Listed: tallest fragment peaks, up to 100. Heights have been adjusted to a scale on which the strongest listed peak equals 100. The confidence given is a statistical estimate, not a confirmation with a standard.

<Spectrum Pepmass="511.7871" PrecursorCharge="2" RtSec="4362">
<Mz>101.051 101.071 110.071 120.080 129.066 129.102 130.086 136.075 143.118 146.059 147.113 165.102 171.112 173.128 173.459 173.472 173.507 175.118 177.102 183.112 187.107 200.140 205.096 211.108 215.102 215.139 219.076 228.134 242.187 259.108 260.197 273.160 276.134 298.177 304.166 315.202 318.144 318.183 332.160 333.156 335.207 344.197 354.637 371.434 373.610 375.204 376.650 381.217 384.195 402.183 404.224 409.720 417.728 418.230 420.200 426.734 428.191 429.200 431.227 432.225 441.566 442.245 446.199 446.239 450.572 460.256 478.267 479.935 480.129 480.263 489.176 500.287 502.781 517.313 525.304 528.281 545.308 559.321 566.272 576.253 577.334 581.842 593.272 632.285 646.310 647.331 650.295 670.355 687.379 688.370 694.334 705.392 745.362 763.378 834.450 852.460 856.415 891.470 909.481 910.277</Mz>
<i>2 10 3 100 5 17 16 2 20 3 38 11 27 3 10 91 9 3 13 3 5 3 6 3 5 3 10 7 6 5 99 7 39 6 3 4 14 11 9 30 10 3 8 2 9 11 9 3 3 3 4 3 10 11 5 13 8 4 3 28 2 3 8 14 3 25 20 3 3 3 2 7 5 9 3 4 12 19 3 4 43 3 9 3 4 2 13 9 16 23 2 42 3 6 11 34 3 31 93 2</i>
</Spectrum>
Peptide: LGFQVW(diox)LK, probability 0.90
Monoisotopic mass: 1021.5597 Da; Matched intensity: 67%; Cleavages seen: 7 of 7; Measured neutral mass: 1021.560 Da; Stretches of unproven order: none
Interpreted peaks: 147.113 y1; 260.197 y2; 478.267 y3; 577.334 y4; 705.392 y5; 852.460 y6; 426.734 y6^2+; 909.481 y7; 171.112 b2; 318.183 b3; 446.239 b4; 545.308 b5; 763.378 b6; 129.102 y1-H2O; 130.086 y1-NH3; 242.187 y2-H2O; 460.256 y3-H2O; 559.321 y4-H2O; 688.370 y5-NH3; 528.281 b5-NH3; 745.362 b6-H2O; 143.118 a2; 517.313 a5; 502.781 parent-H2O^2+; 177.102 int GF-CO; 200.140 int QV-CO; 205.096 int GF; 228.134 int QV; 276.134 int FQ; 304.166 int W(diox)L-CO; 318.144 int VW(diox); 332.160 int W(diox)L; 333.156 int GFQ; 375.204 int FQV; 431.227 int VW(diox)L; 432.225 int GFQV; 593.272 int FQVW(diox); 101.071 immonium Q; 120.080 immonium F

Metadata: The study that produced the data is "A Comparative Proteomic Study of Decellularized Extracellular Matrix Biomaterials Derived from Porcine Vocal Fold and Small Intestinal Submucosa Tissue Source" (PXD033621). Species sampled: Sus scrofa. The sample: material: small intestinal submucosa; treatment: decellularized (commercial). Protease for the digest: trypsin. Measured on Orbitrap Fusion.